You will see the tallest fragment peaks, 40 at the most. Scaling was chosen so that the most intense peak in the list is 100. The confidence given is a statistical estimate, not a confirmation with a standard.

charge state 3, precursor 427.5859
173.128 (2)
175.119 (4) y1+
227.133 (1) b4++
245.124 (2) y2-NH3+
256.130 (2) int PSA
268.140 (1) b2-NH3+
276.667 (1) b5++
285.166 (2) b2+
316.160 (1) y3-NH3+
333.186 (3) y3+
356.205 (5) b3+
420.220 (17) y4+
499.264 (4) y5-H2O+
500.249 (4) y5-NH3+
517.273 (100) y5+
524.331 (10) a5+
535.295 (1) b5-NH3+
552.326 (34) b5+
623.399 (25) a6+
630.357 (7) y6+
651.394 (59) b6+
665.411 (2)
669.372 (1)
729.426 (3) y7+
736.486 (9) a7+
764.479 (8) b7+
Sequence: QRAPVVLPSASR [firm, 99%]
Calculated mass: 1279.7361 Da; Matched intensity: 99%; Backbone bonds with an ion: 9 of 11; Residues whose order the peaks leave open: Q1-R2, A10-S11

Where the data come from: Species listed for the study: Spodoptera frugiperda and Trichoplusia ni. Conditions of this sample: strain: High Five; material: cells; extract: tryptic peptides, high pH reversed-phase prefractionated; method: MaxQuant Andromeda peak list, HCD FTMS. The protease here was trypsin. Fragment m/z values are singly charged equivalents where a charge could be assigned, and as recorded otherwise.